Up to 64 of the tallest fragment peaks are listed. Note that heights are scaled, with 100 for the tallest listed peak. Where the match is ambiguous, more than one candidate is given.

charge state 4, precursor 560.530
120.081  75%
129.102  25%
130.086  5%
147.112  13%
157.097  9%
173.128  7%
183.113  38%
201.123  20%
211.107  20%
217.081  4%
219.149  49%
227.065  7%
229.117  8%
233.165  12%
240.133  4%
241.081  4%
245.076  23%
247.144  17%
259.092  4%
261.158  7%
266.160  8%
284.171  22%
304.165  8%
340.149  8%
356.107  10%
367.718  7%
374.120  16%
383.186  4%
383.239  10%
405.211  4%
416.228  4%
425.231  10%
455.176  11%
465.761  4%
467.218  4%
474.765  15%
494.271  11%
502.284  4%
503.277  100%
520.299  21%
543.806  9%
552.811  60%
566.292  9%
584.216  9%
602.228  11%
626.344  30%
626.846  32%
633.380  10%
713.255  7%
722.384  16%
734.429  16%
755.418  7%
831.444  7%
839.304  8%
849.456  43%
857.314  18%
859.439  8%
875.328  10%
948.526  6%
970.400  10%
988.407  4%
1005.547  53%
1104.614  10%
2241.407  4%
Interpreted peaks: 147.112 [y1], 284.171 [y2], 383.239 [y3], 520.299 [y4], 633.380 [y5], 734.429 [y6], 367.718 [y6^2], 849.456 [y7], 425.231 [y7^2], 948.526 [y8], 474.765 [y8^2], 1005.547 [y9], 503.277 [y9^2], 1104.614 [y10], 552.811 [y10^2], 626.344 [y11^2], 229.117 [b2], 602.228 [b5], 875.328 [b8], 988.407 [b9], 129.102 [y1-18], 130.086 [y1-17], 266.160 [y2-18], 502.284 [y4-18], 831.444 [y7-18], 416.228 [y7-18^2], 465.761 [y8-18^2], 494.271 [y9-18^2], 543.806 [y10-18^2], 211.107 [b2-18], 340.149 [b3-18], 455.176 [b4-18], 584.216 [b5-18], 713.255 [b6-18], 857.314 [b8-18], 970.400 [b9-18], 201.123 [a2], 157.097 [internal VG], 217.081 [internal DT], 219.149 [internal FV-28], 227.065 [internal ED-18], 233.165 [internal LF-28], 241.081 [internal EE-18], 245.076 [internal ED], 247.144 [internal FV], 259.092 [internal EE], 261.158 [internal LF], 304.165 [internal FVG], 356.107 [internal EDE-18], 374.120 [internal EDE], 405.211 [internal GSLF], 120.081 [imm F], 626.846 [y11^2+i]
Putative peptide: EVEDEEGSLFVGVDTIHVHK, probability 0.90
PTMs: none; Chemical formula: C98H151N25O35; Calculated monoisotopic mass: 2238.0804 Da; Matched intensity: 89%; Protein: Chymotrypsin-C (CTRC, Q99895); Protein positions: 92-111; Stretches of unproven order: E1-V2, E3-E5, E6-S8

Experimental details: Taxonomy: Homo sapiens. The experiment used HCD for fragmentation.